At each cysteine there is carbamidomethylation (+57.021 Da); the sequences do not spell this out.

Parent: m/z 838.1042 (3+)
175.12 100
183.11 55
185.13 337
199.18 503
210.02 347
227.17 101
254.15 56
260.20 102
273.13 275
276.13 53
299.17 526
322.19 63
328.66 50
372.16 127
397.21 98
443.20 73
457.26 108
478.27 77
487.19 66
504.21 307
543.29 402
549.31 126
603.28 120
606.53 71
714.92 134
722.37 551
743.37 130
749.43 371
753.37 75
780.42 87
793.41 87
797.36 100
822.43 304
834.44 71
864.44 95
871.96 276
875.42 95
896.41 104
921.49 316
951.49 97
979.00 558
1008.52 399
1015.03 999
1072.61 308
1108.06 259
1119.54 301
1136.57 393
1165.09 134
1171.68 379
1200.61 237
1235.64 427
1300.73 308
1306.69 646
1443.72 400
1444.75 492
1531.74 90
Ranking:
1. IANWADVVTVHAVQGSDSIAGVFR | 99%
Modified residues: none
Molecular formula: C112H174N32O34
Monoisotopic mass: 2511.2870 Da
Precursor error: +1.5 ppm
Intensity explained: 49%
Backbone bonds with an ion: 17 of 23
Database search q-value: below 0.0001
Taxon: Caenorhabditis elegans
Annotation: 175.12 [y1+] | 322.19 [y2+] | 478.27 [y4+] | 549.31 [y5+] | 749.43 [y7+] | 951.49 [y9+] | 1008.52 [y10+] | 1136.57 [y11+] | 1235.64 [y12+] | 1306.69 [y13+] | 1443.72 [y14+] | 722.37 [y14++] | 822.43 [y16++] | 871.96 [y17++] | 921.49 [y18++] | 979.00 [y19++] | 185.13 [b2+] | 299.17 [b3+] | 1119.54 [y11-NH3+] | 372.16 [internal ANW] | 443.20 [internal ANWA] | 487.19 [internal NWAD]
Probably co-isolated: DMKEVTEEGLALVLK, 2+, precursor 837.96. Ions: 260.20 [y2+] | 504.21 [b4+] | 603.28 [b5+] | 1171.68 [y11+] | 1300.73 [y12+]

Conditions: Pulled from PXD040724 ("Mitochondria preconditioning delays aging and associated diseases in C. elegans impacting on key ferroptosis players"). Species: Caenorhabditis elegans. Sample details: material: whole worms; extract: tryptic digest of worm lysate. Digestion was done with trypsin. The experiment used Q Exactive as its mass spectrometer.